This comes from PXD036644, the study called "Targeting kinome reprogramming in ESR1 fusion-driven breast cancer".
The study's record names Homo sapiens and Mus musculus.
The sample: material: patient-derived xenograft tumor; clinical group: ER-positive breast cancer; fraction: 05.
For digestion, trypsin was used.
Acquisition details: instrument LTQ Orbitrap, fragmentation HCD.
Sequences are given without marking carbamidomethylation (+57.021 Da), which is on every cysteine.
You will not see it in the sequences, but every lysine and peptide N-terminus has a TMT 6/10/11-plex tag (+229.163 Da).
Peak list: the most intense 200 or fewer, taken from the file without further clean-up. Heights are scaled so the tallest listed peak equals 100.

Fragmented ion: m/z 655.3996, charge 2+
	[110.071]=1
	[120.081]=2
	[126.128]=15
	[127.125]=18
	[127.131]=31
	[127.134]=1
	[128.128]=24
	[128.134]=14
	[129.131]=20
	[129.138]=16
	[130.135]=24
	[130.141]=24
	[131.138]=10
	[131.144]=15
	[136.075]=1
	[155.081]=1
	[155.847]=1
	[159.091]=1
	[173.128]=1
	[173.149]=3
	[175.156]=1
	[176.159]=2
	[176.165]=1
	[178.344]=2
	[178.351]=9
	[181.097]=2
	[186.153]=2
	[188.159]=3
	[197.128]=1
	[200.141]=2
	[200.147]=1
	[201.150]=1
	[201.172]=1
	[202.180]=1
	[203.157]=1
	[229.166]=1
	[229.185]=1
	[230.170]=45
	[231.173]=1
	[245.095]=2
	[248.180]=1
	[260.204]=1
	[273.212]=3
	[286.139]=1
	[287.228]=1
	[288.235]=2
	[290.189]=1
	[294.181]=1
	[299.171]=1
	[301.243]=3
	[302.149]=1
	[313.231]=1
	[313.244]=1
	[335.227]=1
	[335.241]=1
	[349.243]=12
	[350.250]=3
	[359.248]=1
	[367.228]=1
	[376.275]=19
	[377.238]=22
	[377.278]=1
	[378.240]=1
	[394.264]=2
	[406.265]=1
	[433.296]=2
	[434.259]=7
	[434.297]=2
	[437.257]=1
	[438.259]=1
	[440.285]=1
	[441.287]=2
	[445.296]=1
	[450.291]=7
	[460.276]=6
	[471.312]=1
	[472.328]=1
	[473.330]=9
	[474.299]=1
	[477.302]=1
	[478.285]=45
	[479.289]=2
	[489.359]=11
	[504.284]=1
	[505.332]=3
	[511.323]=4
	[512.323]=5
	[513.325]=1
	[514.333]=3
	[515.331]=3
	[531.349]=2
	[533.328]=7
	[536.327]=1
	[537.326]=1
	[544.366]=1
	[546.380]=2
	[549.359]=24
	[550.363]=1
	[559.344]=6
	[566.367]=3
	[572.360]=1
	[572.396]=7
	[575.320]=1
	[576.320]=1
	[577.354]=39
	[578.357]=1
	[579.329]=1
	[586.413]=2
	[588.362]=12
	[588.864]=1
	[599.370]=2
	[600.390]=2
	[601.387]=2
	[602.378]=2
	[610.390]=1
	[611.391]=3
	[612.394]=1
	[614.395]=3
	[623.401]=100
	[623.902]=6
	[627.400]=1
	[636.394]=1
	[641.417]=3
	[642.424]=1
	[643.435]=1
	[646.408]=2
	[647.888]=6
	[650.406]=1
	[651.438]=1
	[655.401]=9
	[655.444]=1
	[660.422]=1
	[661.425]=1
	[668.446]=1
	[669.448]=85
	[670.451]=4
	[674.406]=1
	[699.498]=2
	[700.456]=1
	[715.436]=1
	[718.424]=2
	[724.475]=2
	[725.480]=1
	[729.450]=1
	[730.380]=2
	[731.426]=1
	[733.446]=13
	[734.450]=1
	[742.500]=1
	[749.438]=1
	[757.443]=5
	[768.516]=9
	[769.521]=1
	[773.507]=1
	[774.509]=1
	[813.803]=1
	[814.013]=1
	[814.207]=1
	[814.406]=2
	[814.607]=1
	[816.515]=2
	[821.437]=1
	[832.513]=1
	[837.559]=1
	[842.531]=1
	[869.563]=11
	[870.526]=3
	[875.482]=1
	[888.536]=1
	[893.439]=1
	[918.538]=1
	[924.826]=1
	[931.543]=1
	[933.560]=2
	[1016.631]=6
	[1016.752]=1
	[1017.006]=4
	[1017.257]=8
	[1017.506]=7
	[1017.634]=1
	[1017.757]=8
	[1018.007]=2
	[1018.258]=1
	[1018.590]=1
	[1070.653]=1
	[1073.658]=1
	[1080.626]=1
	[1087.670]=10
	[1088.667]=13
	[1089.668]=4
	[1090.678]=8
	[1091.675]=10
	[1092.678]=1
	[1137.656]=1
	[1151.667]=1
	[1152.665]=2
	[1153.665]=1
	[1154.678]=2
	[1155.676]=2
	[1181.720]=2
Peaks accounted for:
m/z 623.401: p-CH4SO++
m/z 669.448: y(4)-CH4SO+
m/z 478.285: b(2)+
m/z 230.170: intact tag
m/z 577.354: b(3)+
m/z 127.131: reporter
m/z 128.128: reporter
m/z 549.359: a(3)+
m/z 130.141: reporter
m/z 130.135: reporter
m/z 377.238: b(1)+
m/z 129.131: reporter
m/z 376.275: y(1)+
m/z 127.125: reporter
m/z 129.138: reporter
m/z 131.144: reporter
m/z 126.128: reporter
m/z 128.134: reporter
m/z 733.446: y(4)+
m/z 349.243: a(1)+
m/z 489.359: y(2)+
m/z 869.563: y(6)-CH4SO+
m/z 131.138: reporter
m/z 655.401: p++
m/z 768.516: y(5)-CH4SO+
m/z 450.291: a(2)+
m/z 572.396: y(3)-CH4SO+
m/z 559.344: b(3)-H2O+
m/z 460.276: b(2)-H2O+
m/z 623.902: p-CH4SO++ iso1
m/z 757.443: b(5)-CH4SO+
m/z 670.451: y(4)-CH4SO+ iso1
m/z 870.526: b(6)-CH4SO+
m/z 350.250: a(1)+ iso1
m/z 120.081: immonium F
m/z 646.408: a(4)+
m/z 479.289: b(2)+ iso1
m/z 933.560: y(6)+
m/z 674.406: b(4)+
m/z 550.363: a(3)+ iso1
m/z 231.173: intact tag iso1
m/z 377.278: y(1)+ iso1
m/z 367.228: y(4)++
m/z 578.357: b(3)+ iso1
m/z 335.227: y(4)-CH4SO++
m/z 821.437: b(5)+
m/z 734.450: y(4)+ iso1
m/z 832.513: y(5)+
m/z 636.394: y(3)+
m/z 127.134: reporter
m/z 359.248: y(1)-NH3+
m/z 378.240: b(1)+ iso1
m/z 472.328: y(2)-NH3+
m/z 715.436: y(4)-H2O+
m/z 769.521: y(5)-CH4SO+ iso1
Peptide call: FTVPM(+15.99)LK (prob. 99%)
Modified residues: oxidation on M5
Precursor mass error: -2.7 ppm
Neutral mass: 1308.785 Da